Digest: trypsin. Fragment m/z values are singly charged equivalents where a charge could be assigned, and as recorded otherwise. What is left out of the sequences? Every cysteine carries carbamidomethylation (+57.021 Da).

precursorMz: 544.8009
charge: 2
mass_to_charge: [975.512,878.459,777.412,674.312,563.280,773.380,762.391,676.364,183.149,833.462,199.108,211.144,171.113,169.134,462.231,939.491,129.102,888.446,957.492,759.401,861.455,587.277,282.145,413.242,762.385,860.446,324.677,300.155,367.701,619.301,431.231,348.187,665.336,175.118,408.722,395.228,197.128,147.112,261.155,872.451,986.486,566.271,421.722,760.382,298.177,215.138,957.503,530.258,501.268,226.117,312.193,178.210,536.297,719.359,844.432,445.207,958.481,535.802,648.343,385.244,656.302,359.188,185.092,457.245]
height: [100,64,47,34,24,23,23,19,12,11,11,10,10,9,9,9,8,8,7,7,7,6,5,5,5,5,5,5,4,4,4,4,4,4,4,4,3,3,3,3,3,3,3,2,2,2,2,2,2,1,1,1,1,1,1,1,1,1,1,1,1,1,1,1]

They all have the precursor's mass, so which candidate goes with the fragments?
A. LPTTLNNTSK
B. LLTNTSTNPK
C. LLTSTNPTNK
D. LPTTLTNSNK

(D)

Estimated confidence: 99%
Marked peaks:
* 129.102 = y1-H2O
* 147.112 = y1
* 171.113 = int. PT-CO
* 183.149 = a2
* 197.128 = int. TL-H2O
* 199.108 = int. PT
* 211.144 = b2
* 215.138 = int. TL
* 261.155 = y2
* 282.145 = y5(2+)
* 300.155 = int. PTT
* 312.193 = b3
* 348.187 = y3
* 385.244 = a4
* 395.228 = b4-H2O
* 413.242 = b4
* 445.207 = y4-NH3
* 462.231 = y4
* 535.802 = parent-H2O(2+)
* 563.280 = y5
* 676.364 = y6
* 759.401 = y7-H2O
* 760.382 = y7-NH3
* 777.412 = y7
* 860.446 = y8-H2O
* 878.459 = y8
* 957.503 = y9-H2O
* 958.481 = y9-NH3
* 975.512 = y9